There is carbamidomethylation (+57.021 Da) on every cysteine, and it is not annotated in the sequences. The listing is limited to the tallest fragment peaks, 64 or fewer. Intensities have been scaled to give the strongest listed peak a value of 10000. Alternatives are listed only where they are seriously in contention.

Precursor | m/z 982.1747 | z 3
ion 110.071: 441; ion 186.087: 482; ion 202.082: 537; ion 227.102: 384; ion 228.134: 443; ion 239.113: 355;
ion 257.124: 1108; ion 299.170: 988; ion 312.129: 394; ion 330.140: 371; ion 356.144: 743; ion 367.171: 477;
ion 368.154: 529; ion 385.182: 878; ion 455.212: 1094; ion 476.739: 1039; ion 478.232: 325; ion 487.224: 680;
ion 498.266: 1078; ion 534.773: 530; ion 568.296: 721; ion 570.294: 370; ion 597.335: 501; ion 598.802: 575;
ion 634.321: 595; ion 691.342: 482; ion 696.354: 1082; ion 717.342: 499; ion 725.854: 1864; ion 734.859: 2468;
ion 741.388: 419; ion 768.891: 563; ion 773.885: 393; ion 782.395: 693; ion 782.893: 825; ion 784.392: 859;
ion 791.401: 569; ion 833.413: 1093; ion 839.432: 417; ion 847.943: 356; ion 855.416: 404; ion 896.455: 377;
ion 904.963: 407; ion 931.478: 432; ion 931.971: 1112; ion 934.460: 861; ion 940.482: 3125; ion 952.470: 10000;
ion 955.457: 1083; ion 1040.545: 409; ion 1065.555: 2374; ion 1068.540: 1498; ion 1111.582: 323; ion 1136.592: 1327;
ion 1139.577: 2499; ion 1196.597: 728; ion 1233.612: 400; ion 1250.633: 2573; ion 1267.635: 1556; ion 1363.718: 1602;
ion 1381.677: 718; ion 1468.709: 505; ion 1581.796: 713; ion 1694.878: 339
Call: TNDRPSIGNLAGANSLLNALPEEVIQHT [99%]
Elemental formula: C125H206N38O44; Intensity explained: 94%; Taxon: Glycine max; Observed mass: 2943.502 Da; Cleavage: one end was not made by the enzyme
Explained peaks: 110.071 [immonium H] | 186.087 [internal AN] | 202.082 [internal NS] | 227.102 [internal PE] | 228.134 [internal NL] | 239.113 [y2-H2O] | 257.124 [y2] | 299.170 [y5^2] | 330.140 [internal GANS] | 356.144 [internal PEE] | 367.171 [y3-H2O] | 368.154 [y3-NH3] | 385.182 [y3] | 455.212 [internal PEEV] | 476.739 [y8^2] | 478.232 [b9^2] | 487.224 [b4] | 498.266 [y4] | 534.773 [b10^2] | 568.296 [internal PEEVI] | 570.294 [b11^2] | 597.335 [y5] | 598.802 [b12^2] | 634.321 [b13^2] | 691.342 [b14^2] | 696.354 [internal PEEVIQ] | 725.854 [b15-H2O^2] | 734.859 [b15^2] | 782.395 [b16-H2O^2] | 782.893 [b16-NH3^2] | 784.392 [b7] | 791.401 [b16^2] | 847.943 [b17^2] | 855.416 [y7] | 896.455 [b18-NH3^2] | 904.963 [b18^2] | 931.478 [b19-H2O^2] | 931.971 [b19-NH3^2] | 934.460 [y8-H2O] | 940.482 [b19^2] | 952.470 [y8] | 955.457 [b9] | 1040.545 [a10] | 1065.555 [y9] | 1068.540 [b10] | 1111.582 [a11] | 1136.592 [y10] | 1139.577 [b11] | 1196.597 [b12] | 1233.612 [y11-NH3] | 1250.633 [y11] | 1267.635 [b13] | 1363.718 [y12] | 1381.677 [b14] | 1468.709 [b15] | 1581.796 [b16] | 1694.878 [b17]

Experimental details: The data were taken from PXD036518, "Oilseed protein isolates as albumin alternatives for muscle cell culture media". Experimental condition: organism: Glycine max; material: soybean protein isolate; extract: alkaline extraction, acid precipitation, soluble at pH 7.2, ultrafiltration 3 kDa. Proteins were cut into peptides with trypsin. Peptides were fragmented with HCD and the spectra were recorded on Orbitrap Exploris 480.